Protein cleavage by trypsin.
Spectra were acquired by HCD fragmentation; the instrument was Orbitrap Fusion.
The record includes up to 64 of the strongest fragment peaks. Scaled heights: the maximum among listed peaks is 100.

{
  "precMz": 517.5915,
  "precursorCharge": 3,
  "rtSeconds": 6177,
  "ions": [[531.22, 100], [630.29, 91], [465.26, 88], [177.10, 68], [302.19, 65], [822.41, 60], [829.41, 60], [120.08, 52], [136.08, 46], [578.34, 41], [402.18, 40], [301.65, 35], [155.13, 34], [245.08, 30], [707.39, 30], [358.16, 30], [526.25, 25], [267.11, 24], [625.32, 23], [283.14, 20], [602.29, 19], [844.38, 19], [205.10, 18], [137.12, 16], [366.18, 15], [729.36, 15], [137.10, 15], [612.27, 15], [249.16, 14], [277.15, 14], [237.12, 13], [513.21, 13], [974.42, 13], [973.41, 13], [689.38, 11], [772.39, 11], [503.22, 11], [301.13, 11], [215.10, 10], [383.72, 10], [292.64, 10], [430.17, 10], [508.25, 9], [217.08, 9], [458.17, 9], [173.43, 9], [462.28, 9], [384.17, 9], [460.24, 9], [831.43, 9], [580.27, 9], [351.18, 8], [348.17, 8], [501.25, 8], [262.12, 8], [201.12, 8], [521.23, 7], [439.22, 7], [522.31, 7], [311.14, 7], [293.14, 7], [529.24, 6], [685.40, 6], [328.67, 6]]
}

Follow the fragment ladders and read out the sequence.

Given a precursor m/z of 517.5915 and a charge of 3+, the neutral mass equals 1549.753 Da.

We read the y series from the C-terminus, starting from water plus a proton (19.018):
y1 155.13: +136.11 = K(+8.01)
y2 302.19: +147.06 = F
y3 465.26: +163.07 = Y
y4 578.34: +113.08 = L/I
y5 707.39: +129.05 = E
y6 822.41: +115.02 = D
Gap between the last y ion and the whole peptide (MH+): 728.35 = an unassigned stretch

Reading from the N-terminal end, the b series starts at a proton (1.007):
b 402.18: +401.17 = an unassigned stretch
b 531.22: +129.04 = E
b 630.29: +99.07 = V
b 729.36: +99.07 = V
b 844.38: +115.02 = D

These singly charged ions give only part of the sequence: [401.17 Da]EVVDELYFK[Label:13C(6)15N(2)]. I and L are not distinguished.

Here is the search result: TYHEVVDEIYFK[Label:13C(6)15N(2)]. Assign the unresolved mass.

The gap of 401.17 is TYH, calculated 401.170.
The whole peptide comes to 1549.754 Da, against 1549.753 measured.

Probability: 0.99
Peaks accounted for: 155.13 y1 +K[Label:13C(6)15N(2)]; 302.19 y2 +F; 465.26 y3 +Y; 578.34 y4 +I; 707.39 y5 +E; 822.41 y6 +D; 402.18 b3 +TYH; 531.22 b4 +E; 630.29 b5 +V; 729.36 b6 +V; 844.38 b7 +D; 137.12 y1-H2O; 689.38 y5-H2O; 384.17 b3-H2O; 513.21 b4-H2O; 612.27 b5-H2O; 237.12 a2; 503.22 a4; 602.29 a5; 215.10 internal VD; 217.08 internal DE-CO; 245.08 internal DE; 249.16 internal IY-CO; 267.11 internal HE; 277.15 internal IY; 283.14 internal YF-CO; 301.13 internal YH; 311.14 internal YF; 348.17 internal HEV-H2O; 358.16 internal DEI; 366.18 internal HEV; 430.17 internal YHE; 521.23 internal DEIY; 529.24 internal YHEV; 120.08 imm F; 136.08 imm Y